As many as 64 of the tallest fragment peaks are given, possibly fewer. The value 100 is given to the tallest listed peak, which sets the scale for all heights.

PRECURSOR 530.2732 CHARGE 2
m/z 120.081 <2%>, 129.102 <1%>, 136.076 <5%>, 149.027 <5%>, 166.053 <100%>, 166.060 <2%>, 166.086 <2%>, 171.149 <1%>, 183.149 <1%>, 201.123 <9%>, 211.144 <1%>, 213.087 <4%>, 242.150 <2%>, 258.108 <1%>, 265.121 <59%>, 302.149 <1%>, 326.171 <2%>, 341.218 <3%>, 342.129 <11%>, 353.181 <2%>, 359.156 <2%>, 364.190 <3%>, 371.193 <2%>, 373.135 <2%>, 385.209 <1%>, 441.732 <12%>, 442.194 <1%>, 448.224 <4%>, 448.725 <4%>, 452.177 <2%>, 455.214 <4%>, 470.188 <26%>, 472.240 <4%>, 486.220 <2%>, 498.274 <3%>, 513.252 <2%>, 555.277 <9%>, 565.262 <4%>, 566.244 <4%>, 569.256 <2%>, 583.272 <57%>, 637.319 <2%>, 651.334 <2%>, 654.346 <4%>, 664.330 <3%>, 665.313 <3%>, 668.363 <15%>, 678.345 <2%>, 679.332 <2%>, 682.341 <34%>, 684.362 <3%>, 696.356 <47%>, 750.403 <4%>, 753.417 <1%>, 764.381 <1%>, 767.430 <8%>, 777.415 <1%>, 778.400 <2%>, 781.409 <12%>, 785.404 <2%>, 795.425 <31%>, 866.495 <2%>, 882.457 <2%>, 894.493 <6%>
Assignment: IPDEQIVVM[Oxidation] (99%)
Elemental formula: C46H78N10O16S | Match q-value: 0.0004 | From protein: Legumain (LGMN, Q99538) | Position in protein: 61-69 | Organism: Homo sapiens | Neutral mass: 1058.532 Da | Residues the ladder does not order: I1-P2
Interpreted peaks:
y1	166.053
a2	183.149
y2-CH4SO	201.123
b2	211.144
internal PD	213.087
internal QI	242.150
internal EQ	258.108
y2	265.121
b3	326.171
internal QIV	341.218
internal PDE	342.129
internal EQI-H2O	353.181
y3	364.190
internal EQI	371.193
internal DEQ	373.135
b4	455.214
internal PDEQ	470.188
internal DEQI	486.220
prec-CH4SO^2	498.274
a5	555.277
b5-H2O	565.262
b5-NH3	566.244
b5	583.272
a6	668.363
b6-H2O	678.345
b6-NH3	679.332
internal PDEQIV	682.341
b6	696.356
a7	767.430
b7-H2O	777.415
b7-NH3	778.400
y7-CH4SO	785.404
b7	795.425
a8	866.495
y8-CH4SO	882.457
b8	894.493

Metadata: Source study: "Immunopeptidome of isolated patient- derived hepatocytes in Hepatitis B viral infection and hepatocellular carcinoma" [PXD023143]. The sample was sourced from Homo sapiens. Experimental condition: extract: HLA-I bound peptides (immunoprecipitation). The peptides went into the measurement without being digested by a protease. The spectra come from Orbitrap Fusion Lumos, and fragmentation was by HCD.